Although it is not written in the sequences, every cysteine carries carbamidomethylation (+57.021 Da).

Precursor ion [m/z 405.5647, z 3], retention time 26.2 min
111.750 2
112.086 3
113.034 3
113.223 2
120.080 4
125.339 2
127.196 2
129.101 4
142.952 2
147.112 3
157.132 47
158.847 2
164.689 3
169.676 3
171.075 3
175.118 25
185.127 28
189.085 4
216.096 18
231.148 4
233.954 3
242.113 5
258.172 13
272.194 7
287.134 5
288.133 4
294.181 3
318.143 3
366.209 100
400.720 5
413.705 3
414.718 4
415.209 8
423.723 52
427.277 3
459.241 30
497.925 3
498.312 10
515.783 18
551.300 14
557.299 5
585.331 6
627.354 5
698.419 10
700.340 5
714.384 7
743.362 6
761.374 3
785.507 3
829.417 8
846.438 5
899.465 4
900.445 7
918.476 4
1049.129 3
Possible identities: {"IAIAN[Deamidated]SEALRR": 0.99}
Mass error: -4.6 ppm; Share of listed intensity explained: 73%; Cleavages seen: 7 of 10; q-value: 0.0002; Organism: Flavobacterium johnsoniae
Peak annotations: 112.086 -> immonium R-NH3, 157.132 -> a2, 175.118 -> y1, 185.127 -> b2, 258.172 -> y4²⁺, 366.209 -> y6²⁺, 414.718 -> y7-H2O²⁺, 415.209 -> y7-NH3²⁺, 423.723 -> y7²⁺, 427.277 -> y3-NH3, 459.241 -> y8²⁺, 498.312 -> y4-NH3, 515.783 -> y9²⁺, 551.300 -> y10²⁺, 627.354 -> y5-NH3, 700.340 -> b7, 714.384 -> y6-NH3, 829.417 -> y7-NH3, 846.438 -> y7, 899.465 -> y8-H2O, 900.445 -> y8-NH3

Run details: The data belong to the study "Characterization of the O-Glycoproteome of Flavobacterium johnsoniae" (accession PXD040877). This sample is of Flavobacterium johnsoniae UW101 origin. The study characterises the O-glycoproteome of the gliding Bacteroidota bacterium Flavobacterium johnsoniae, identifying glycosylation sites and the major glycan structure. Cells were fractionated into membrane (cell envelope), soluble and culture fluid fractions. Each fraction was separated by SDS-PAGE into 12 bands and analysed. Sample details: strain: UW101; material: soluble fraction; extract: SDS-PAGE gel bands, trypsin digest. Proteolysis: trypsin. Which instrument? Orbitrap Fusion Lumos.